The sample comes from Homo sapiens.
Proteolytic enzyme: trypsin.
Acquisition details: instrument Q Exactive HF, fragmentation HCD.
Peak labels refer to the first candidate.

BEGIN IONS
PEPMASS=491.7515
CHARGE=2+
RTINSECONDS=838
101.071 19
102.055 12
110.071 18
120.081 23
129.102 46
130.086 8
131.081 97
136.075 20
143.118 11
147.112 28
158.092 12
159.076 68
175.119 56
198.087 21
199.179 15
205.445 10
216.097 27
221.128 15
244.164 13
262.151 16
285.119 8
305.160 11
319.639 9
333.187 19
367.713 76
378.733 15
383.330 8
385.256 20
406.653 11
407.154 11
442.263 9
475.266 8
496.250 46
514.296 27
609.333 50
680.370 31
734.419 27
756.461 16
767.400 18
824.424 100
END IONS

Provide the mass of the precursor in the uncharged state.
981.488 Da [(m/z − 1.00728) × 2].

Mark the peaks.
824.424,y8
131.081,a2
159.076,b2
175.119,y1
609.333,y5
496.250,y4
680.370,y6
216.097,b3
198.087,b3-H2O
136.075,Y immonium
333.187,y3
767.400,y7
262.151,y2
158.092,y1-NH3
285.119,b4-H2O

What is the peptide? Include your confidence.
SAGSALYASR - near certain

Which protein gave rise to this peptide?
Mannose-1-phosphate guanylyltransferase regulatory subunit alpha (GMPPA, Q96IJ6), residues 250 to 259.

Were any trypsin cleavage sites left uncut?
Missed cleavages: none.